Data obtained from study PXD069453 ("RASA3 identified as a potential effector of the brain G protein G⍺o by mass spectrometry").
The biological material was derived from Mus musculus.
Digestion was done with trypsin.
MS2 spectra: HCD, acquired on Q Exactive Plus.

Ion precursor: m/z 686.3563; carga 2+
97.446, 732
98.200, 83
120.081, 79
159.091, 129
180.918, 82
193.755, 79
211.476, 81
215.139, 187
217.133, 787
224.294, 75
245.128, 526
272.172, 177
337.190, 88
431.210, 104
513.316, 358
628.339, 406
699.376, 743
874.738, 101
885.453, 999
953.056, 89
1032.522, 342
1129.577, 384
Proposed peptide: LEPFWADLQPR
Match confidence: very high
Modifications: none
Molecular formula: C65H94N16O17
Monoisotopic mass: 1370.6983 Da
Mass error: -0.2 ppm
Protein's organism: Mus musculus
Specificity: one end was not made by the enzyme
Order not fixed by the main ion series: L1-E2, L8-Q9, P10-R11
Fragment ions: 120.08 is Imm-F, 159.09 is Imm-W, 215.14 is a(2), 217.13 is PF-CO internal, 245.13 is PF internal, 272.17 is y(2), 431.21 is PFW internal, 513.32 is y(4), 628.34 is y(5), 699.38 is y(6), 885.45 is y(7), 1032.52 is y(8), 1129.58 is y(9)